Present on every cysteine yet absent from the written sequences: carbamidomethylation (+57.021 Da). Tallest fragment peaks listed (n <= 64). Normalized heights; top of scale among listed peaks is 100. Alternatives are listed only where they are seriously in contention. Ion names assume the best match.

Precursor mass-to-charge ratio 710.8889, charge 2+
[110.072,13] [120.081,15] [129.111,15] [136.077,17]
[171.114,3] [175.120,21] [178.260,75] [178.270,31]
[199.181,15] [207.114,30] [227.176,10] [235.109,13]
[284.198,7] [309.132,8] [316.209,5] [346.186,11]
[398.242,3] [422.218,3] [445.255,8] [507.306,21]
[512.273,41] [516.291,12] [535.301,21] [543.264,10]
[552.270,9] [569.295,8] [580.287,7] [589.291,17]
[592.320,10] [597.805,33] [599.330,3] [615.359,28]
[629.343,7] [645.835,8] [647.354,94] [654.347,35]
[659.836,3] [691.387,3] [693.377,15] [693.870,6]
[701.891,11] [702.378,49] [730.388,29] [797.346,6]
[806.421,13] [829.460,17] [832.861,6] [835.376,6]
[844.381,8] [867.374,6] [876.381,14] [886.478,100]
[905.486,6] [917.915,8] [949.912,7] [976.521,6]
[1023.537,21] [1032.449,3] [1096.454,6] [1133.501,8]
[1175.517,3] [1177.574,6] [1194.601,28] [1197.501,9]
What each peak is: y1 +R (175.120), y3 +NG (346.186), y4 +V (445.255), y5 +A (516.291), y6 +V (615.359), y7 +D (730.388), y8 +V (829.460), y9 +G (886.478), y10 +H (1023.537), y10^2+ (512.273), y11^2+ +N (569.295), y12 +G (1194.601), y12^2+ (597.805), y13^2+ +L (654.347), b2 +IL (227.176), b3 +G (284.198), b4 +N (398.242), b5 +H (535.301), b6 +G (592.320), b7 +V (691.387), b8 +D (806.421), b9 +V (905.486), b10 +A (976.521), y12-NH3 (1177.574), y12-NH3^2+ (589.291), y13-NH3^2+ (645.835), a2 (199.181), a5 (507.306), prec-H2O^2+ (701.891), prec-NH3^2+ (702.378), internal-LG (171.114), internal-GNH (309.132), internal-LGNH (422.218), imm(H) (110.072)
Best match: ILGNHGVDVAVNGR
Reliability: secure, 99%
Alternatives: none in contention
Modified residues: none
Elemental formula: C60H101N21O19
Calculated monoisotopic mass: 1419.7583 Da
Precursor error: +3.5 ppm
Bond coverage: 12 of 13
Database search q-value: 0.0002
Source protein: UDP-N-acetylglucosamine 1-carboxyvinyltransferase (murA, Q2KCP0)
Residues: 56-69
Organism: Rhizobium etli
Neutral mass: 1419.763 Da
Residues whose order the peaks leave open: N12-G13

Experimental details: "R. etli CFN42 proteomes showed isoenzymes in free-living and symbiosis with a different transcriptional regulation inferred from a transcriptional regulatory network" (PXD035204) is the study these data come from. The sample was obtained from Rhizobium etli CFN 42. Experimental condition: strain: CFN42; material: bacteroids from root nodules; setting: symbiosis with Phaseolus vulgaris; time: 18 days post-inoculation. The protein sample was treated with trypsin for digestion. The fragmentation method was HCD, and the measurements were made on LTQ.